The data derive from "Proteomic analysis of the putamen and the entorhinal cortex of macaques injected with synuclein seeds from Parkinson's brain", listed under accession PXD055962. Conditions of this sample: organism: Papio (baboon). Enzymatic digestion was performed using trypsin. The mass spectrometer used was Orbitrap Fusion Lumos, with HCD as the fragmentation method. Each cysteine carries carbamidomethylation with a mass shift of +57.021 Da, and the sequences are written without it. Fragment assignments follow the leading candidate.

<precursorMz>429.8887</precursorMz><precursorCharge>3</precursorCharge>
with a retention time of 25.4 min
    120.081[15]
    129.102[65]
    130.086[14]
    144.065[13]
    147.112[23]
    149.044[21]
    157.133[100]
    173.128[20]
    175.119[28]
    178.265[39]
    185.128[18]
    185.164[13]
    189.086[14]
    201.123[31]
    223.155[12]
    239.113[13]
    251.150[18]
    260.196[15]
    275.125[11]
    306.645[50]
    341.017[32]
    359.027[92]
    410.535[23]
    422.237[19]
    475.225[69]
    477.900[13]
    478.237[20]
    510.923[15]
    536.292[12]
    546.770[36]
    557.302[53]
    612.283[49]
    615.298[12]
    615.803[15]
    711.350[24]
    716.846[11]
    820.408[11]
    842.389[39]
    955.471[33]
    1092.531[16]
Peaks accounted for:
175.119,y(1)
189.086,a(2)
422.237,y(8)^2
536.292,y(10)^2
557.302,y(5)
Shortlist:
* DTDISAKPEGVR (90%)
Molecular formula: C53H90N16O21
Precursor error: -1.8 ppm
Share of listed intensity explained: 11%
Bond coverage: 4 of 11
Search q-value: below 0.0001
Observed mass: 1286.644 Da
Probable co-eluting peptide: ALVTTHHLMVHGNER, 4+, precursor 429.48. Ions: b(2) 185.128, y(4) 475.225, y(5) 612.283, y(6) 711.350, y(7) 842.389, y(8) 955.471, y(9) 1092.531